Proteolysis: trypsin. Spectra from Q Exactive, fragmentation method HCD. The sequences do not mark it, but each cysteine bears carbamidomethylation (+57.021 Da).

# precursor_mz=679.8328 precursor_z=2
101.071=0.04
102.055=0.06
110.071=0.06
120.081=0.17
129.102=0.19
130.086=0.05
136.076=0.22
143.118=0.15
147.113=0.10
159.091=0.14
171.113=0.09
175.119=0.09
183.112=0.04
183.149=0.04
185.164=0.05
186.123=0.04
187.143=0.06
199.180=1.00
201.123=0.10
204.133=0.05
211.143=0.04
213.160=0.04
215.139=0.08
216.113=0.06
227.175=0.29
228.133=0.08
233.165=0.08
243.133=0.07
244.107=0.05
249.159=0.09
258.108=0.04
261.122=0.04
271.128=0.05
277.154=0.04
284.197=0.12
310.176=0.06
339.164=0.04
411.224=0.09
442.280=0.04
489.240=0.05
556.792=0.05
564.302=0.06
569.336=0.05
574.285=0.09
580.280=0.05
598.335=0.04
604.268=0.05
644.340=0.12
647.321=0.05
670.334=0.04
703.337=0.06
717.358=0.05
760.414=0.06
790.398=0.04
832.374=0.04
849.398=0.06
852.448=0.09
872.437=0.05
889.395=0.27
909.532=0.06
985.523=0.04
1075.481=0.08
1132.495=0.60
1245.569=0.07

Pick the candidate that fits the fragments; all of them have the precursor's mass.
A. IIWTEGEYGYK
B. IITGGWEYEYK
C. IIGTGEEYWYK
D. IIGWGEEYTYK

D

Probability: 99%
What each peak is: 102.055: imm(E), 129.102: y1-H2O, 130.086: y1-NH3, 136.076: imm(Y), 143.118: int IG-CO, 147.113: y1, 159.091: imm(W), 171.113: int IG, 199.180: a2, 216.113: int GW-CO, 227.175: b2, 244.107: int GW, 284.197: b3, 310.176: y2, 411.224: y3, 574.285: y4, 703.337: y5, 832.374: y6, 889.395: y7, 1075.481: y8, 1132.495: y9, 1245.569: y10